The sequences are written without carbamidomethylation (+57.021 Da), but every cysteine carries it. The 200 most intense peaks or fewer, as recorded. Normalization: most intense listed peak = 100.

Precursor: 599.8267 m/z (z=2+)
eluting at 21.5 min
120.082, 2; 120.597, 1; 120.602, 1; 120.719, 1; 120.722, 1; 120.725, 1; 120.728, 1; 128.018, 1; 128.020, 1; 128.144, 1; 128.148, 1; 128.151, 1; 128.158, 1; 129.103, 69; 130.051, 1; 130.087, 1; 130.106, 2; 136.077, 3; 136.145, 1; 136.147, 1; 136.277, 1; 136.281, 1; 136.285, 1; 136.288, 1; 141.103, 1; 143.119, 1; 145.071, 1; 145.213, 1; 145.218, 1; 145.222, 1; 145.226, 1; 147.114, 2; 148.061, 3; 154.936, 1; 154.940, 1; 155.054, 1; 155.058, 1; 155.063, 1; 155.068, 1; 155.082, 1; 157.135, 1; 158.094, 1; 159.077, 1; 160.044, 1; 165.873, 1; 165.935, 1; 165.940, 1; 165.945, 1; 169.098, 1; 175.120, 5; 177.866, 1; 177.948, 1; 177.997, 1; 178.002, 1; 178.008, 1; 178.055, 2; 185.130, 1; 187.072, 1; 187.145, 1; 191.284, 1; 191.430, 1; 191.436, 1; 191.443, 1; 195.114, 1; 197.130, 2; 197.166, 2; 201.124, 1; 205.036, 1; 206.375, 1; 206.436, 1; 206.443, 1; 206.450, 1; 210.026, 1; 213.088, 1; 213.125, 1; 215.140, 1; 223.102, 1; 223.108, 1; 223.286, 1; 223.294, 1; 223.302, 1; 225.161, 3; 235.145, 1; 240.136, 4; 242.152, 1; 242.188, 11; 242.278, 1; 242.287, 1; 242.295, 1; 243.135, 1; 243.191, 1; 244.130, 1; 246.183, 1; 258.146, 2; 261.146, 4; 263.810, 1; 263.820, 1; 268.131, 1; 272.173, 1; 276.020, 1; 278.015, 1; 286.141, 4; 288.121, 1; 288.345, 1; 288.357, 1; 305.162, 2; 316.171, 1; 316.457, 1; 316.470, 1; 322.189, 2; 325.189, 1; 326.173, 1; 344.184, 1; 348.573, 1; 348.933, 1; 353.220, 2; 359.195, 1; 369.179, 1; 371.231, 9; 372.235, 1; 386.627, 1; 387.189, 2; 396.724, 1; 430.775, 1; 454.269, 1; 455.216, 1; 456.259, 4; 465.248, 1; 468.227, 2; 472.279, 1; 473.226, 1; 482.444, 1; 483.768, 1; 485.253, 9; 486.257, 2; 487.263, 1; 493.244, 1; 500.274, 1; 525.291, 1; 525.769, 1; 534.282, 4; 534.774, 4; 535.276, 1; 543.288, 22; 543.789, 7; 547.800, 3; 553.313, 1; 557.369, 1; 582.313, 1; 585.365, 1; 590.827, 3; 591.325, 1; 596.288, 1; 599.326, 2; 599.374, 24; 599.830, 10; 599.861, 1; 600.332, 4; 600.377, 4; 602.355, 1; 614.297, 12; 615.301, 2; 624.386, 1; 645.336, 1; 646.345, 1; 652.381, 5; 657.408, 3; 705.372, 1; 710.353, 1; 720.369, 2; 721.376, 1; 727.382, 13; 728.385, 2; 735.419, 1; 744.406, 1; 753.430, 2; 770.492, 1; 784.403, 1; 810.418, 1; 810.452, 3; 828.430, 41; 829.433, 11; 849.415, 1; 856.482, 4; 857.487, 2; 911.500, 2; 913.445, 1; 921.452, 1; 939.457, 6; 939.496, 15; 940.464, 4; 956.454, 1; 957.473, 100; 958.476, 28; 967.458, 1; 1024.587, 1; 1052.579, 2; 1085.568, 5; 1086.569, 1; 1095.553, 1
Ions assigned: 175.120 -> y1, 322.189 -> y2, 485.253 -> y3, 614.297 -> y4, 727.382 -> y5, 828.430 -> y6, 957.473 -> y7, 1085.568 -> y8, 543.288 -> y8^2, 242.188 -> b2, 371.231 -> b3, 472.279 -> b4, 585.365 -> b5, 158.094 -> y1-NH3, 305.162 -> y2-NH3, 468.227 -> y3-NH3, 596.288 -> y4-H2O, 710.353 -> y5-NH3, 810.418 -> y6-H2O, 939.457 -> y7-H2O, 534.282 -> y8-H2O^2, 534.774 -> y8-NH3^2, 225.161 -> b2-NH3, 353.220 -> b3-H2O, 454.269 -> b4-H2O, 557.369 -> a5, 590.827 -> parent-H2O^2, 599.830 -> parent^2, 187.145 -> internal TL-CO, 197.130 -> internal TL-H2O, 215.140 -> internal TL, 240.136 -> internal KE-H2O, 243.135 -> internal LE, 258.146 -> internal KE, 326.173 -> internal ETL-H2O, 344.184 -> internal ETL, 359.195 -> internal KET, 473.226 -> internal ETLE, 120.082 -> immonium F, 136.077 -> immonium Y, 372.235 -> b3 iso1, 486.257 -> y3 iso1, 487.263 -> y3 iso2, 535.276 -> y8-NH3^2 iso1, 543.789 -> y8^2 iso1, 591.325 -> parent-H2O^2 iso1, 600.332 -> parent^2 iso1, 615.301 -> y4 iso1, 728.385 -> y5 iso1, 829.433 -> y6 iso1, 940.464 -> y7-H2O iso1, 958.476 -> y7 iso1, 1086.569 -> y8 iso1
Peptide call: LKETLEYFR (99%)
PTMs: none
Calculated mass: 1197.6394 Da
Error: -0.4 ppm
Matched intensity: 58%
Cleavages seen: 8 of 8
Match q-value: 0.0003
Source protein: peptidoglycan lytic exotransglycosylase (MltA, Q1Q7F3)
Position in protein: 94-102
Protein's organism: Kuenenia stuttgartiensis

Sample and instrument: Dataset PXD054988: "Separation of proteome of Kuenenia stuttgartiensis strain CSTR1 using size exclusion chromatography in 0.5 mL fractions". The origin of the sample is Candidatus Kuenenia stuttgartensis. The sample: run type: fraction series; strain: CSTR1; material: cell extract; extract: size exclusion fraction F3 (0.5 mL); fraction: F3. Protein cleavage by trypsin. Peptides were fragmented with HCD and the spectra were recorded on Orbitrap Fusion.